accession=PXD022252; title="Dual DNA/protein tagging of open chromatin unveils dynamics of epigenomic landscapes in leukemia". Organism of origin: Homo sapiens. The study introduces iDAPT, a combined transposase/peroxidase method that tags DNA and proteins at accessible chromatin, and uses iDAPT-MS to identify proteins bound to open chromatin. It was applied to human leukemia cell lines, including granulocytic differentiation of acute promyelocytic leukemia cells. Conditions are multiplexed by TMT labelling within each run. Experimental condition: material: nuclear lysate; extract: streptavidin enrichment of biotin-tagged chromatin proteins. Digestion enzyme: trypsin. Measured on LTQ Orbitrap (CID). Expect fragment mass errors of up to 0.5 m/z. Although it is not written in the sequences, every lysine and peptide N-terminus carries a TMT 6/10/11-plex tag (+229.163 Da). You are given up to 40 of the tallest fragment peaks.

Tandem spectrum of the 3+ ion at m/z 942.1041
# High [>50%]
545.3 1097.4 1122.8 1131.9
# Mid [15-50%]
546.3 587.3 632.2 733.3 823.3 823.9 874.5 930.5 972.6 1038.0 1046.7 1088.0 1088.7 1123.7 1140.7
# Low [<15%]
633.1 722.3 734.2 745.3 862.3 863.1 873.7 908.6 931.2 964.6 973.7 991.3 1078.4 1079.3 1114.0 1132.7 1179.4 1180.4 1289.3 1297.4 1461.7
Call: GNSVSANLGDNTTNATSEETSPSEGR (90%)
Modified residues: only the fixed ones
Chemical formula: C108[13C]4H183N34[15N]O50
Calculated monoisotopic mass: 2823.2958 Da
Explained intensity: 69%
Backbone bonds with an ion: 11 of 25
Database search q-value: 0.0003
Observed mass: 2823.290 Da
Explained peaks: 545.3 (y5) | 632.2 (y6) | 862.3 (y8) | 991.3 (y9) | 1078.4 (y10) | 1179.4 (y11) | 587.3 (b4) | 745.3 (b6) | 972.6 (b8) | 823.3 (b15²⁺) | 873.7 (b16²⁺) | 1046.7 (b19²⁺) | 1097.4 (b20²⁺) | 1140.7 (b21²⁺) | 1297.4 (b24²⁺) | 908.6 (b17-H2O²⁺) | 1088.0 (b20-H2O²⁺) | 1131.9 (b21-H2O²⁺) | 733.3 (y7 or y14²⁺) | 546.3 (y5+i) | 633.1 (y6+i) | 863.1 (y8+i) | 973.7 (b8+i) | 1180.4 (y11+i)